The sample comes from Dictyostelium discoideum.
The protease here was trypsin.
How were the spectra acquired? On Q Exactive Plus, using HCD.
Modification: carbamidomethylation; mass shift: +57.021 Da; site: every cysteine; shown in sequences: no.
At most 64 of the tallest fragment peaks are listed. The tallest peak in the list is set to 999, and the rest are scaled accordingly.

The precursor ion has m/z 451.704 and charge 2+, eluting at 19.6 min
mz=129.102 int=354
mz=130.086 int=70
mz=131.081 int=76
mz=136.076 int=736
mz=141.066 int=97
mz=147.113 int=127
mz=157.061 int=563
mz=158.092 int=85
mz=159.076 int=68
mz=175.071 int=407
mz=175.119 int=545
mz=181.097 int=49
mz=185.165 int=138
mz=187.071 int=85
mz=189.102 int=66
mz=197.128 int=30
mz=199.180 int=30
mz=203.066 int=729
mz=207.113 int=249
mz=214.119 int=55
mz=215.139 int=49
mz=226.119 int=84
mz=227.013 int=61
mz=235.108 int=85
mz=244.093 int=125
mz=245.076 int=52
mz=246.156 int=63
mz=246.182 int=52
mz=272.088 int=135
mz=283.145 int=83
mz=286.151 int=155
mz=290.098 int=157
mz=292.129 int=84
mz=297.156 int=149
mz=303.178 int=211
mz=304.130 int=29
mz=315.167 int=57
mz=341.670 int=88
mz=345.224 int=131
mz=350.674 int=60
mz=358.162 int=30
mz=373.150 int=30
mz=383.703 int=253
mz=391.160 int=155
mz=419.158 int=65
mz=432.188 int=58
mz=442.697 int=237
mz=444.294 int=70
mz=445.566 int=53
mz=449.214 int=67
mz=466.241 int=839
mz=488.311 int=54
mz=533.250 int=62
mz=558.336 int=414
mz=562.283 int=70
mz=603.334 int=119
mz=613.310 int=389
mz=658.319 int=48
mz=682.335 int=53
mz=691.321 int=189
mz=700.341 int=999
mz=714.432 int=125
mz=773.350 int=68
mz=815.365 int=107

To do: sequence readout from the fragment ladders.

The precursor, m/z 451.704 with charge state 2+, has neutral mass 901.393 Da.

y-ion ladder, read starting at the C-terminus, from H2O plus a proton (19.018):
y1 175.119: +156.101 = R
y2 303.178: +128.059 = Q
y3 466.241: +163.063 = Y
y4 613.310: +147.069 = F
y5 700.341: +87.031 = S
y6 815.365: +115.024 = D
From the last y ion up to MH+: 87.04 = S

b series (read from the N-terminus; start 1.007, a proton):
b2 203.066: +202.059 = a gap (could be A + M, or D + S, in either order)
b3 290.098: +87.032 = S

Peptide: SDSFYQR | calculated mass: 901.393 Da.

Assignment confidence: 99%
Peak labels:
ion	m/z
immonium Y	136.08
y1-NH3+	158.09
a2+	175.07
y1+	175.12
b2+	203.07
internal SF-CO	207.11
internal SF	235.11
b3-H2O+	272.09
y2-NH3+	286.15
b3+	290.10
internal YQ	292.13
y2+	303.18
y5-H2O++	341.67
y5++	350.67
b4-H2O+	419.16
parent-H2O++	442.70
y3-NH3+	449.21
y3+	466.24
y4+	613.31
y5-H2O+	682.34
y5+	700.34
y6+	815.37